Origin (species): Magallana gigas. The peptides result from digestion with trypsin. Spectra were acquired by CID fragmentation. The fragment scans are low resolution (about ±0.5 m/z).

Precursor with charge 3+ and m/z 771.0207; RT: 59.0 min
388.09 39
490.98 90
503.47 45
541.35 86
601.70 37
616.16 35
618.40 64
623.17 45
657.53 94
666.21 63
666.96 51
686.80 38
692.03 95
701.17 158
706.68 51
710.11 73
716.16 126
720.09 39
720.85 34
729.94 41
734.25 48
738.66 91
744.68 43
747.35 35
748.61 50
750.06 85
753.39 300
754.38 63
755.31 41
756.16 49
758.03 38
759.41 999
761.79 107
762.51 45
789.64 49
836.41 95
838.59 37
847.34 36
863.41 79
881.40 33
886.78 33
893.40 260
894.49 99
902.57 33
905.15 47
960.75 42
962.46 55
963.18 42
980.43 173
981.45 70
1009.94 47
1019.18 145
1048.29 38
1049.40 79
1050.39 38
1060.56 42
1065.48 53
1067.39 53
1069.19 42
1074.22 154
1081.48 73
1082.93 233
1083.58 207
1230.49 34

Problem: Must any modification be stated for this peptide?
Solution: Yes, specifically oxidation on M15.

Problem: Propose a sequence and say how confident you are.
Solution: ESEKLFFGEYTSGAM[Oxidation]DDLQK
ID confidence: confident, 99%
Alternatives: none

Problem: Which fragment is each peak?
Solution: 618.40 -> y5, 836.41 -> y7, 893.40 -> y8, 980.43 -> y9, 490.98 -> y9++, 1081.48 -> y10, 541.35 -> y10++, 716.16 -> y13++, 881.40 -> b7, 1230.49 -> b10, 738.66 -> b13++, 847.34 -> b15++, 1019.18 -> b18++, 1082.93 -> b19++, 747.35 -> y6-H2O, 657.53 -> b11-H2O++, 1074.22 -> b19-H2O++, 701.17 -> b12-H2O++ or b12-NH3++, 894.49 -> y8 M+1, 981.45 -> y9 M+1

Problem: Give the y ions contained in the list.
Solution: y5, y7, y8, y9, y10 and y13.

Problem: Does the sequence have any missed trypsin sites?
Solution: The number of missed sites is 1: after K4.